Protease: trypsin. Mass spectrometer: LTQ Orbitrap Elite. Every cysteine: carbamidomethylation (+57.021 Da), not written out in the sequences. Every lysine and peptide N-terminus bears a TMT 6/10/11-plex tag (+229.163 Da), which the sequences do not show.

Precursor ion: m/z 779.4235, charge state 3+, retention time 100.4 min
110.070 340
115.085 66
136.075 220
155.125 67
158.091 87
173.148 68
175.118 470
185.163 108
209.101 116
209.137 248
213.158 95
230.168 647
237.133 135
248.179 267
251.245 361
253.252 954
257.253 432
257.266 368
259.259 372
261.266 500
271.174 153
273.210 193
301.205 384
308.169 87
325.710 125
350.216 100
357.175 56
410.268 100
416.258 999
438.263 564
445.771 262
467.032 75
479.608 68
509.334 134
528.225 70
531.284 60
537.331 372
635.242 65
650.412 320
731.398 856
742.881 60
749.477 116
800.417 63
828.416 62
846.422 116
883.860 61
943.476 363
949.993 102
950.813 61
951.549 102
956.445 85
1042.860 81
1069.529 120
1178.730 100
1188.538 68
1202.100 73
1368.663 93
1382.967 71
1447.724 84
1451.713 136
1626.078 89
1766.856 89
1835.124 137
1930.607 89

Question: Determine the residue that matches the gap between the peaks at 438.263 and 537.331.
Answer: The spacing of 99.068 matches valine (V), whose residue mass is 99.068.

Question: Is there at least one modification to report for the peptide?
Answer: Yes - deamidation on N13.

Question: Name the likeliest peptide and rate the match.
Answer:
* AHVIVMAATNRPN(+0.98)SIDGALR | 99%

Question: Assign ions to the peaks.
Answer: 175.118 y1; 416.258 y4; 531.284 y5; 731.398 y7; 846.422 y8; 943.476 y9; 949.993 y18(2+); 301.205 b1; 438.263 b2; 537.331 b3; 650.412 b4; 325.710 b4(2+); 749.477 b5; 951.549 b7; 158.091 y1-17; 271.174 y2-17; 828.416 y8-18; 1368.663 y13-17; 273.210 a1; 410.268 a2; 509.334 a3; 185.163 internal VI-28; 209.137 internal HV-28; 213.158 internal VI; 237.133 internal HV; 350.216 internal HVI; 357.175 internal IDGA; 528.225 internal PN(+0.98)SID; 110.070 imm H; 230.168 tag ion

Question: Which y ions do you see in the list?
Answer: y1, y4, y5, y7, y8, y9 and y18.